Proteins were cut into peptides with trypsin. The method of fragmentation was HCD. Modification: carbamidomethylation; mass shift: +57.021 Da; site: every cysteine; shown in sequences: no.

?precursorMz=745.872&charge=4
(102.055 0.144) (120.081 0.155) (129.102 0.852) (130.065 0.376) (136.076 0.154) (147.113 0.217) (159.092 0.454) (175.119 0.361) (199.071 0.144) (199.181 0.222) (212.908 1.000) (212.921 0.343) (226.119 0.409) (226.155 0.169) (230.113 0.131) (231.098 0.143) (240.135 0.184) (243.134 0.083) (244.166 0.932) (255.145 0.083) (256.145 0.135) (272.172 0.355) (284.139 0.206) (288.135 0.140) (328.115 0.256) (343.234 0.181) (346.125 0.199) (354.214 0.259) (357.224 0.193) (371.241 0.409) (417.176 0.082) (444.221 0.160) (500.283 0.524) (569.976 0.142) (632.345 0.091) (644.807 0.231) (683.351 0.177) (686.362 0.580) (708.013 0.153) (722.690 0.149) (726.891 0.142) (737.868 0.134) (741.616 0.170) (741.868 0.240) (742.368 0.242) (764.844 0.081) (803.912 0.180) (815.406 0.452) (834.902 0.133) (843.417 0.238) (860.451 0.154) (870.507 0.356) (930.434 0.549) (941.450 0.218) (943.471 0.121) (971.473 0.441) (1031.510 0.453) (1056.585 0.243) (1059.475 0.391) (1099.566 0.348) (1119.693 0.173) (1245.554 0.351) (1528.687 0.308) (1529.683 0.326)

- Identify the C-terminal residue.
  Arginine, symbol R.

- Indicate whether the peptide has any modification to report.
  Negative.

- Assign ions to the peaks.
  102.055 imm. E, 159.092 imm. W, 175.119 y1, 226.119 internal PQ, 226.155 internal KP, 230.113 internal QT, 255.145 y2-NH3, 256.145 internal PW-CO, 272.172 y2, 284.139 internal PW, 354.214 y3-NH3, 357.224 b3, 371.241 y3, 500.283 y4, 686.362 y5, 722.690 b17^3+, 726.891 b12^2+, 741.616 prec-NH3^4+, 741.868 prec-NH3^4+ isotope, 742.368 b6, 764.844 y11^2+, 815.406 y6, 843.417 b7, 930.434 y7, 941.450 y14^2+, 971.473 b8, 1059.475 y8, 1099.566 b9, 1245.554 y9, 1528.687 y11, 1529.683 y11 isotope

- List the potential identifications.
  LSRPCQTQKPQKPWWEDEWEVPR
Match probability: 99%
Alternatives: n/a

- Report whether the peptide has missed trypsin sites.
  None present.

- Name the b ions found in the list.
  b3, b6, b7, b8, b9, b12 and b17.

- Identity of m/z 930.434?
  What appears at m/z 930.434 is y7, namely the last 7 residues (DEWEVPR), charge 1+.